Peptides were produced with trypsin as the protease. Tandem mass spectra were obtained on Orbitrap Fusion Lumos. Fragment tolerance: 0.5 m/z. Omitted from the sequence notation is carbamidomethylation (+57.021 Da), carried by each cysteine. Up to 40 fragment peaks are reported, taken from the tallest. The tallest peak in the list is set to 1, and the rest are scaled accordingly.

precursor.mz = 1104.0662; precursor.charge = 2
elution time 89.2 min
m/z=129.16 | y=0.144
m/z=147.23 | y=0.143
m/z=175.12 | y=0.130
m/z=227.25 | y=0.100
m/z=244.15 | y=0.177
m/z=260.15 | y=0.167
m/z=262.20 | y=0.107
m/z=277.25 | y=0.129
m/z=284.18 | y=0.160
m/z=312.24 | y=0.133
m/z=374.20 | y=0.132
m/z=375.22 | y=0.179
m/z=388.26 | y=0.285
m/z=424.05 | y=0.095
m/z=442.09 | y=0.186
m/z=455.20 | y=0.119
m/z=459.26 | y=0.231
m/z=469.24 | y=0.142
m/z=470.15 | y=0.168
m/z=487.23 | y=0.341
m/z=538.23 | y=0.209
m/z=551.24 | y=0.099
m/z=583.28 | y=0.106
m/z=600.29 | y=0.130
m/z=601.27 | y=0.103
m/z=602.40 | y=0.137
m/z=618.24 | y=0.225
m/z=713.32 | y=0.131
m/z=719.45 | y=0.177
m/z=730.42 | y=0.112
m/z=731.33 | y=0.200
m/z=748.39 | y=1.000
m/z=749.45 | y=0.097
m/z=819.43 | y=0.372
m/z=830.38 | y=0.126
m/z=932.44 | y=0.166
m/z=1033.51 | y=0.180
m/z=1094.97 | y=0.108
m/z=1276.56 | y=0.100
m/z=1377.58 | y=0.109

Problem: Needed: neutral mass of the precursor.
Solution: 2206.118 Da, where the mass equals 2 times (m/z − 1.00728).

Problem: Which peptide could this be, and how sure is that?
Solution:
#1 SGDQVMLVTNETLAPLYLDK (high, 99%)

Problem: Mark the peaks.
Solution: 129.16 -> y1-H2O | 147.23 -> y1 | 244.15 -> y2-H2O | 260.15 -> b3 | 262.20 -> y2 | 375.22 -> y3 | 388.26 -> b4 | 459.26 -> a5 | 469.24 -> b5-H2O | 470.15 -> b5-NH3 | 487.23 -> b5 | 538.23 -> y4 | 600.29 -> b6-H2O | 618.24 -> b6 | 713.32 -> b7-H2O | 730.42 -> y6-H2O | 731.33 -> b7 | 748.39 -> y6 | 749.45 -> y6 iso1 | 819.43 -> y7 | 830.38 -> b8 | 932.44 -> y8 | 1033.51 -> y9 | 1094.97 -> p-H2O++ | 1276.56 -> y11 | 1377.58 -> y12

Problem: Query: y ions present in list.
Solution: y1, y2, y3, y4, y6, y7, y8, y9, y11 and y12.

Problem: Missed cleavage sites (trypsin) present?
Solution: Zero missed sites.